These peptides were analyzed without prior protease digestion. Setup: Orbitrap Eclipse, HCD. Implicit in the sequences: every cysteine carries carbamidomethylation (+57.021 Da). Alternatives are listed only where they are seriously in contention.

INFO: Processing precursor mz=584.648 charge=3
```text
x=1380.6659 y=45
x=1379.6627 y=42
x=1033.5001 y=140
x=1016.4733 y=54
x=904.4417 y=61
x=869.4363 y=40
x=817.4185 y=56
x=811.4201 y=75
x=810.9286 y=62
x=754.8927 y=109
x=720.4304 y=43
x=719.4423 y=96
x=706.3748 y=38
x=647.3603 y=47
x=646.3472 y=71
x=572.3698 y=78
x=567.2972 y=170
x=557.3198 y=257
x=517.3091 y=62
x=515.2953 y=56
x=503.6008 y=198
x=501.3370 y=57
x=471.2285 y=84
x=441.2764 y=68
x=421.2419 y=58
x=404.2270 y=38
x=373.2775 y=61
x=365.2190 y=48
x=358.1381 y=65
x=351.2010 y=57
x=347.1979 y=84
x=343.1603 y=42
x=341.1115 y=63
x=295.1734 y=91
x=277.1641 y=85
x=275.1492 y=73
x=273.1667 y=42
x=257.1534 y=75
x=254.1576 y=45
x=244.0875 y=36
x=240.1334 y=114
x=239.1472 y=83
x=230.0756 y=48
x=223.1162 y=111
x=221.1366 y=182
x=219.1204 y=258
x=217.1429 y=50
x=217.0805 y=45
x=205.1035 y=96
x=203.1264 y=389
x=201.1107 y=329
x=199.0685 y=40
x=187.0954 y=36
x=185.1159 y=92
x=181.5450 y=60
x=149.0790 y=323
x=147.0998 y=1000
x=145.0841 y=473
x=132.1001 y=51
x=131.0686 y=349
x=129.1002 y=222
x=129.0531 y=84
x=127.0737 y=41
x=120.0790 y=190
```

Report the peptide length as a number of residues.
It contains 15 residues.

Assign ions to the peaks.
{"y1 +L": 132.1001, "y3 +KL": 373.2775, "y4 +Q": 501.3370, "y5 +A": 572.3698, "y6 +F": 719.4423, "b3 +KQF": 404.2270, "b4 +I": 517.3091, "b5 +E": 646.3472, "b7 +NG": 817.4185, "b8 +S": 904.4417, "b9 +E": 1033.5001, "b12 +FAQ": 1379.6627, "b14++ +KL": 810.9286, "b2-H2O": 239.1472, "b2-NH3": 240.1334, "b2-H2O++": 120.0790, "b9-NH3": 1016.4733, "b12 iso1": 1380.6659}

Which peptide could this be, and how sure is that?
KQFIENGSEFAQKLL, probability 0.99

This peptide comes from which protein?
Extracellular glycoprotein lacritin (LACRT, Q9GZZ8), residues 114 to 128.

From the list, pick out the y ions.
y1, y3, y4, y5 and y6.